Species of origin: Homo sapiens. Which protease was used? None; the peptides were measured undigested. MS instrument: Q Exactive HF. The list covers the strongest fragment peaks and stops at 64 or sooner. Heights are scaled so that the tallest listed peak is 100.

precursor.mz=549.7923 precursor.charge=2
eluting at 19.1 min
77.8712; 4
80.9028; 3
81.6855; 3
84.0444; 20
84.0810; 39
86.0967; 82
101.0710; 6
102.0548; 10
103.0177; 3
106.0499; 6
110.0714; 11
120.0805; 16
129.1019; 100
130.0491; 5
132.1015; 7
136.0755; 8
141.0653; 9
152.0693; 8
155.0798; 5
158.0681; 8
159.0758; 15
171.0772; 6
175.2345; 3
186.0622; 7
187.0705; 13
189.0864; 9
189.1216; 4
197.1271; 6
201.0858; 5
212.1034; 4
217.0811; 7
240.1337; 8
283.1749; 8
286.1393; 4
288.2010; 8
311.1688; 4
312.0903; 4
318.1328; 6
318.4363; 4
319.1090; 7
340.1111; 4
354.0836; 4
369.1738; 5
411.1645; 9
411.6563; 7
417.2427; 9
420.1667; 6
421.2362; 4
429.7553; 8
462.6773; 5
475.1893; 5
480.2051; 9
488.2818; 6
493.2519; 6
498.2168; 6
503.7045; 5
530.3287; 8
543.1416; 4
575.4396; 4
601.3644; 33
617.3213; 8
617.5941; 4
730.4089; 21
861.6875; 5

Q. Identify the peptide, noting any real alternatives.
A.
1) (pyro)-QEKEAIERL (99%)

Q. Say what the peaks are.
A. 84.0444 is a1 | 84.0810 is K-NH3 immonium | 86.0967 is L/I immonium | 101.0710 is Q immonium | 102.0548 is E immonium | 132.1015 is y1 | 288.2010 is y2 | 369.1738 is b3 | 417.2427 is y3 | 421.2362 is y7-NH3^2 | 429.7553 is y7^2 | 480.2051 is b4-H2O | 498.2168 is b4 | 530.3287 is y4 | 601.3644 is y5 | 730.4089 is y6